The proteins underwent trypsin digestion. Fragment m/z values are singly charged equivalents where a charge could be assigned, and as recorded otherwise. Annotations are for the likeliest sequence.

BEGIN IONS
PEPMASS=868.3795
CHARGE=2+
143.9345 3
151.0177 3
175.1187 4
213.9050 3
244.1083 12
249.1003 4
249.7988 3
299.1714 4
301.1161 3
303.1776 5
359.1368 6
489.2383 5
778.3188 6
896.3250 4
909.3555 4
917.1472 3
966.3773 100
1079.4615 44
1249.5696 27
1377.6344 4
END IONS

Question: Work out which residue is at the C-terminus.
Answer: It is arginine (R).

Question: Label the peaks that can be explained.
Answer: y1 +R at 175.12 | y2 +Q at 303.18 | y4 +GE at 489.24 | y6 +C(cam)E at 778.32 | y7 +M at 909.36 | y8 +G at 966.38 | y9 +I at 1079.46 | y11 +GL at 1249.57 | y12 +Q at 1377.63 | b2 +GW at 244.11 | b3 +D at 359.14 | int QGL at 299.17 | int DQG at 301.12

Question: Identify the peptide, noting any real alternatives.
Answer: GWDQGLIGMC(cam)EGEQR
Match probability: 0.99

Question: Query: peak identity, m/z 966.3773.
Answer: That's y8 at m/z 966.3773, in other words the last 8 residues (GMCEGEQR), charge 1+.